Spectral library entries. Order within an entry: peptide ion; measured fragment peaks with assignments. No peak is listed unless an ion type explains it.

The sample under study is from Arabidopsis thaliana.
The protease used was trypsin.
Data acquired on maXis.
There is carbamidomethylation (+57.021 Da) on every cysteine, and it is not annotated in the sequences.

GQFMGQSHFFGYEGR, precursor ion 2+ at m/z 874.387
> 865.373 100 parent-H2O++
> 728.344 54 y6+
> 333.156 49 b3+
> 581.268 46 y5+
> 1099.496 45 y9+
> 1012.460 40 y8+
> 1285.576 37 y11+ iso1
> 1227.552 34 y10+
> 1415.616 28 y12+
> 1284.565 27 y11+
> 781.850 26 y13++
> 614.279 22 y10++
> 1562.700 20 y13+
> 1020.427 18 b9+
> 1516.625 15 b13+
> 464.196 14 b4+
> 489.226 12 int(HFFG)
> 708.308 12 y12++
> 232.140 11 y2+
> 1387.578 11 b12+
Match confidence: very strong

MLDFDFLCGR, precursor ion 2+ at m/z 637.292
> 1029.443 100 y8+
> 652.320 85 y5+
> 914.419 65 y7+
> 767.348 52 y6+
> 217.134 22 a2+
> 232.139 18 y2+
> 375.146 18 y3-NH3+
> 392.170 16 y3+
> 505.258 15 y4+
> 376.186 14 int(LDF)
> 245.132 11 b2+
Match confidence: very strong

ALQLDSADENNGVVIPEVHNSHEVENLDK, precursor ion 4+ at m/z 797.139
> 823.893 100 y14++
> 929.967 85 y16++
> 880.434 27 y15++
> 1228.546 16 b12+
> 1008.010 12 y18++
> 313.187 12 b3+
> 979.504 11 y17++
> 549.597 10 y14+++
> 426.270 9 b4+
> 1211.517 7 b12-NH3+
> 541.296 6 b5+
> 618.316 6 y5+
> 1309.586 6 b13-H2O+
> 815.383 5 y14-NH3++
> 958.452 5 y26+++
> 710.846 5 y12++
> 587.292 4 y15+++
> 1321.608 4 y11+
> 943.439 4 b9+
> 699.369 4 b7+
> 1184.557 4 y10+
> 1065.035 4 y19++
> 326.169 3 int(PEV)
> 775.371 3 y13++
> 920.956 3 y16-H2O++
> 1122.063 3 y20++
> 628.334 3 b6+
> 925.418 3 b9-H2O+
> 489.262 3 y4+
> 814.392 3 b8+
> 1070.504 3 y9+
> 357.174 2 int(QLD)
> 681.356 2 b7-H2O+
> 1409.651 2 b14-NH3+
> 1113.531 2 y20-NH3++
> 1171.521 2 b11+
> 664.306 2 int(PEVHNS)
Match confidence: very strong

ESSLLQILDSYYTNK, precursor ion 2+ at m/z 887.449
> 890.387 100 y7+
> 878.433 84 parent-H2O++
> 775.358 60 y6+
> 512.271 59 b5-H2O+
> 1245.613 56 y10+ iso1
> 399.185 51 b4-H2O+
> 1003.479 47 y8+
> 1116.563 44 y9+
> 1244.615 42 y10+
> 530.281 37 b5+
> 753.416 35 b7-H2O+
> 304.111 28 b3+
> 658.339 27 b6+
> 1227.599 26 y10-NH3+
> 525.270 23 y4+
> 866.513 20 b8-H2O+
> 640.324 20 b6-H2O+
> 999.518 16 b9+
> 770.401 15 y13-H2O++
> 688.329 15 y5+
> 417.193 15 b4+
Match confidence: very strong